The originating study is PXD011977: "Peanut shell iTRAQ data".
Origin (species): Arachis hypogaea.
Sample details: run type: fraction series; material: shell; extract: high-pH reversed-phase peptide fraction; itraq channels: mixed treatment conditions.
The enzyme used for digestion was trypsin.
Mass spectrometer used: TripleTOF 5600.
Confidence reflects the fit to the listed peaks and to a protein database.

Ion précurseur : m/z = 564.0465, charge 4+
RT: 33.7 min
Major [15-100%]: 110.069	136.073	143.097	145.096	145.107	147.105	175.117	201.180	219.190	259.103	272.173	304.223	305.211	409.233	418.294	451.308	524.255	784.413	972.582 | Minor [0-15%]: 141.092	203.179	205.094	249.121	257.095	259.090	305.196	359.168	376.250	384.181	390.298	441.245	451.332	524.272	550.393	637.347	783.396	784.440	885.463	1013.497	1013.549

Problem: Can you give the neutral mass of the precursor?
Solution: Subtract 1.00728 from the m/z and multiply the result by 4: 2252.157 Da.

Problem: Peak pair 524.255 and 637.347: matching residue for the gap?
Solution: It works out to 113.092, which fits leucine or isoleucine (L/I) (residue mass 113.084).

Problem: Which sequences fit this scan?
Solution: [+304.2054]-IPTANYEFGATFIDHPR
Match probability: 99%

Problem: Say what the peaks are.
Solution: 175.117: y1 +R, 272.173: y2 +P, 409.233: y3 +H, 524.255: y4 +D, 637.347: y5 +I, 784.413: y6 +F, 885.463: y7 +T, 1013.497: y9 +GA, 418.294: b1 +[+304.2054]-I, 784.440: b5-NH3, 390.298: a1, 110.069: Imm-H, 305.211: whole tag

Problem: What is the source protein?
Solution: THO complex subunit 2 (Ahy_A03g010777, A0A445DNF9), residues 1939 to 1955.